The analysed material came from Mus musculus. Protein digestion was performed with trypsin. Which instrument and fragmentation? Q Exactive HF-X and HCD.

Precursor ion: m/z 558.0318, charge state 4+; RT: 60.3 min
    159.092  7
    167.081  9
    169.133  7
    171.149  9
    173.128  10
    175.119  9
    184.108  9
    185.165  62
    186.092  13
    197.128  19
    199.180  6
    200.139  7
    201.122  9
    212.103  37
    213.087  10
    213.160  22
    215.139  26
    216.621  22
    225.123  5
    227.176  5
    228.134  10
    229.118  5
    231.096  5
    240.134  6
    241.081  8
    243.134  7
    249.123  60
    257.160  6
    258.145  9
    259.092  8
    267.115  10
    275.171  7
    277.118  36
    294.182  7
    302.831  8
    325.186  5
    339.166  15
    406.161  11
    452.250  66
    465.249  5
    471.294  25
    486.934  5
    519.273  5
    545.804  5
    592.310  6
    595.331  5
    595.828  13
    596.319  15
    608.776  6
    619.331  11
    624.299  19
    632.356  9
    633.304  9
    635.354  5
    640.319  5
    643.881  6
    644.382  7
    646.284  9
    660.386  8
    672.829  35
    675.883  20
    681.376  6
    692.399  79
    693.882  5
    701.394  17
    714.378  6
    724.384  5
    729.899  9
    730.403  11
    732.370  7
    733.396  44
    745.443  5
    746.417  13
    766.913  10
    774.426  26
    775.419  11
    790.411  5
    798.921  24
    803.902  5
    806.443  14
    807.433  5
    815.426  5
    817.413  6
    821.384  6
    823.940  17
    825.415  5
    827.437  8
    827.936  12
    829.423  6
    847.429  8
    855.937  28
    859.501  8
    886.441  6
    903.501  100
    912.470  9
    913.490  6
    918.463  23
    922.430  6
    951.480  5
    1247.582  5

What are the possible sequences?
FEELNMDLFRSTM[Oxidation]KPVQK 99%

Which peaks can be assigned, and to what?
275.171 y2 | 471.294 y4 | 746.417 y6 | 545.804 y9^2 | 619.331 y10^2 | 675.883 y11^2 | 733.396 y12^2 | 798.921 y13^2 | 855.937 y14^2 | 912.470 y15^2 | 277.118 b2 | 406.161 b3 | 257.160 y2-H2O | 258.145 y2-NH3 | 643.881 y11-CH4SO^2 | 701.394 y12-CH4SO^2 | 724.384 y12-H2O^2 | 766.913 y13-CH4SO^2 | 790.411 y13-NH3^2 | 823.940 y14-CH4SO^2 | 847.429 y14-NH3^2 | 249.123 a2 | 325.186 internal PVQ | 644.382 y11-CH4SO^2 13C

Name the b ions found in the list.
b2 and b3.

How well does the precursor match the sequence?
Calculated m/z: 558.0315; error: +0.5 ppm.